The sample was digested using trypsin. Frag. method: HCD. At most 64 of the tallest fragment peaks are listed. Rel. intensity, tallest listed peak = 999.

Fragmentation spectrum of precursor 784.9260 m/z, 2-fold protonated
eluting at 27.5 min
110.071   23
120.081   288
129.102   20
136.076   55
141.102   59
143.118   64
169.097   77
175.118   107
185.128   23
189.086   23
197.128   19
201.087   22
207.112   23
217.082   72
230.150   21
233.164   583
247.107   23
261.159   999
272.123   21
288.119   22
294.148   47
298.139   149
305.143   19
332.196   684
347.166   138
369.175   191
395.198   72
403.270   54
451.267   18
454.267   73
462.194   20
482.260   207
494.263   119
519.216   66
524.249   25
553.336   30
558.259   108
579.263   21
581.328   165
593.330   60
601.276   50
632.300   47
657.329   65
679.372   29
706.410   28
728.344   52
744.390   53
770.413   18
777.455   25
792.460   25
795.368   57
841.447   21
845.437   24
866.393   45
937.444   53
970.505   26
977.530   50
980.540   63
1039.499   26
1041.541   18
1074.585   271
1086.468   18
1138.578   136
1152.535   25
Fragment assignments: {"294.148": "y2+", "395.198": "y3+", "558.259": "y4+", "657.329": "y5+", "770.413": "y6+", "841.447": "y7+", "970.505": "y8+", "1041.541": "y9+", "1138.578": "y10+", "261.159": "b2+", "332.196": "b3+", "129.102": "y1-H2O+", "230.150": "y2-CH4SO+", "494.263": "y4-CH4SO+", "593.330": "y5-CH4SO+", "706.410": "y6-CH4SO+", "777.455": "y7-CH4SO+", "977.530": "y9-CH4SO+", "1074.585": "y10-CH4SO+", "233.164": "a2+", "141.102": "int. PA-CO", "169.097": "int. PA", "185.128": "int. LA", "197.128": "int. VP", "201.087": "int. AE", "272.123": "int. AEA", "298.139": "int. PAE", "369.175": "int. PAEA", "482.260": "int. PAEAL", "581.328": "int. PAEALV", "120.081": "imm. F", "136.076": "imm. Y"}
Peptide call: FLAVPAEALVYTM(ox)K (confidence 0.99)
PTMs: oxidation on M13
Theoretical neutral mass: 1567.8320 Da
Explained intensity: 77%
Cleavages seen: 11 of 13
Observed mass: 1567.837 Da
Residues the ladder does not order: F1-L2, M13-K14